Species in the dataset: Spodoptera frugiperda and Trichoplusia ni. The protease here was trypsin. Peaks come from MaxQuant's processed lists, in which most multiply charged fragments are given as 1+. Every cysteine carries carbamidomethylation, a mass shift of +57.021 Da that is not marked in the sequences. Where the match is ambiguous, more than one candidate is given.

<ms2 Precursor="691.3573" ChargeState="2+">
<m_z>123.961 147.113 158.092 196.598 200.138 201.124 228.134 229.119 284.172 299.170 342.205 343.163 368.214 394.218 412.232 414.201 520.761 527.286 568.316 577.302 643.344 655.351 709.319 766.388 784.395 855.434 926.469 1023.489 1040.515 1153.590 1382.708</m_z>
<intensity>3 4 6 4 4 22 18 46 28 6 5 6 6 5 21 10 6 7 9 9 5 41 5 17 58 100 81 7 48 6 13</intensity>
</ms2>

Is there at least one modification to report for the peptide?
No.

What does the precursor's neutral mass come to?
1380.700 Da, from (m/z − 1.00728) × 2.

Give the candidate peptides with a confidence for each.
LDLNAAESGVQHK (99%)

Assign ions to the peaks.
147.113 (y1), 200.138 (internal-LN-CO), 201.124 (a2), 228.134 (internal-LN), 229.119 (b2), 284.172 (y2), 299.170 (internal-LNA), 342.205 (b3), 343.163 (internal-DLN), 394.218 (y3-H2O), 412.232 (y3), 414.201 (internal-DLNA), 520.761 (y10++), 527.286 (b5), 568.316 (y5), 577.302 (y11++), 655.351 (y6), 766.388 (y7-H2O), 784.395 (y7), 855.434 (y8), 926.469 (y9), 1023.489 (y10-NH3), 1040.515 (y10), 1153.590 (y11)

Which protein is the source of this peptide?
Ras-related protein Rab-14 (LOC118273678, A0A2H1WYQ7, Spodoptera frugiperda), residues 181 to 193 (not unique: other genes encoding it, 1).

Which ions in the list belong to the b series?
b2, b3 and b5.